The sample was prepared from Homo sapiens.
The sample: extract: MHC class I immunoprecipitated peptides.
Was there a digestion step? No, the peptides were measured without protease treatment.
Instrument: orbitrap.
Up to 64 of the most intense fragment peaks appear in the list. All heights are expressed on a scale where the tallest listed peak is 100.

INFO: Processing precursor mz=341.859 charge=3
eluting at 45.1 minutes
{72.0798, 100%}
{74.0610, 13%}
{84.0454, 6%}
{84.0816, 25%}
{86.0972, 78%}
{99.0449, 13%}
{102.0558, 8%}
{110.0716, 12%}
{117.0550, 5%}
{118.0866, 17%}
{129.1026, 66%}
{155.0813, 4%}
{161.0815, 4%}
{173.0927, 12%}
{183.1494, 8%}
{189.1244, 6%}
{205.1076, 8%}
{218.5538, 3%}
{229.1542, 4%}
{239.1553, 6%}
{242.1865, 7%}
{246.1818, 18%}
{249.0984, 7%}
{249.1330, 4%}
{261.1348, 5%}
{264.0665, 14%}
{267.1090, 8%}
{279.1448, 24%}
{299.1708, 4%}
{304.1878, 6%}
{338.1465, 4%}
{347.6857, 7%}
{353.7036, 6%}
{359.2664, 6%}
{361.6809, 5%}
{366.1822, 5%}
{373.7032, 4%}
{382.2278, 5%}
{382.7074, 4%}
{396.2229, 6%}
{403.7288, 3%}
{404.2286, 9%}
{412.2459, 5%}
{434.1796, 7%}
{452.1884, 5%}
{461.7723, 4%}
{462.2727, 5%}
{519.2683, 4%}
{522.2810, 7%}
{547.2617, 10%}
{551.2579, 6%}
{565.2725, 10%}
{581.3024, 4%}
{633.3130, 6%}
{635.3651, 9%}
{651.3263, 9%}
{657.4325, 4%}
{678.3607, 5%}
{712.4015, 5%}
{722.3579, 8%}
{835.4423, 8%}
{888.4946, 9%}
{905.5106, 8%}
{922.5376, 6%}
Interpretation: AELDRHLAV (75%) / NAQLHSLAAV (10%)
More than one peptide fits the precursor and some of the fragments.
Fragment annotation (best match):
  118.0866 y1
  189.1244 y2
  412.2459 y7 2+
  722.3579 b6
  361.6809 b6 2+
  835.4423 b7
  403.7288 y7-NH3 2+
  173.0927 a2
  522.2810 int. LDRH
  72.0798 imm. V
  84.0454 imm. E-H2O
  86.0972 imm. L/I
  102.0558 imm. E
  110.0716 imm. H